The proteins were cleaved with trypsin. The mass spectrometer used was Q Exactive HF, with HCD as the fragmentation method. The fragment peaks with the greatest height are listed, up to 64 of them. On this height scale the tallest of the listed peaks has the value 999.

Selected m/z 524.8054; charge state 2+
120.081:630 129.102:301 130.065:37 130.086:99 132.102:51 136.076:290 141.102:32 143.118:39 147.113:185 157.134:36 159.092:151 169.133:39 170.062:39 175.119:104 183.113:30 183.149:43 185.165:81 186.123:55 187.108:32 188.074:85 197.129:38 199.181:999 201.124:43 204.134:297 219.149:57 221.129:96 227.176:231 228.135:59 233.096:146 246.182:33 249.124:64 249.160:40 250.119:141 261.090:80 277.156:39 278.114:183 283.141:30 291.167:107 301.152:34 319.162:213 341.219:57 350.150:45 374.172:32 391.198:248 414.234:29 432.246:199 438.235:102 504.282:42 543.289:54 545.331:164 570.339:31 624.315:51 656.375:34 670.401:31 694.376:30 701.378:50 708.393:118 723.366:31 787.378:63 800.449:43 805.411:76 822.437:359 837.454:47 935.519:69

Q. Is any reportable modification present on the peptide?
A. No modification to report.

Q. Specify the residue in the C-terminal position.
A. Lysine (K).

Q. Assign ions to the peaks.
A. a2 (199.181), y7 (822.437), y1-H2O (129.102), y2 (204.134), immonium Y (136.076), internal INY (391.198), b2 (227.176), y3 (319.162), y4 (432.246), y1 (147.113), internal NY (278.114), y5 (545.331), internal NY-CO (250.119), y6 (708.393), y1-NH3 (130.086), y7-NH3 (805.411), y8 (935.519), internal IN (228.135), b3 (341.219), y2-H2O (186.123), b4 (504.282), internal YL-CO (249.160), internal YL (277.156), y3-H2O (301.152), y2-NH3 (187.108), y4-H2O (414.234)

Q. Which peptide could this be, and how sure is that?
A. LINYLLDGK
Assignment confidence: 99%

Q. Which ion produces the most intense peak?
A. mz=199.181; ion=a2; description=the first 2 residues (LI), charge 1+, minus CO

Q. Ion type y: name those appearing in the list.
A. y1, y2, y3, y4, y5, y6, y7 and y8.

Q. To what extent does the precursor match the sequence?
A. m/z (calc) = 524.8055; error = -0.2 ppm.

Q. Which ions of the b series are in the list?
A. b2, b3 and b4.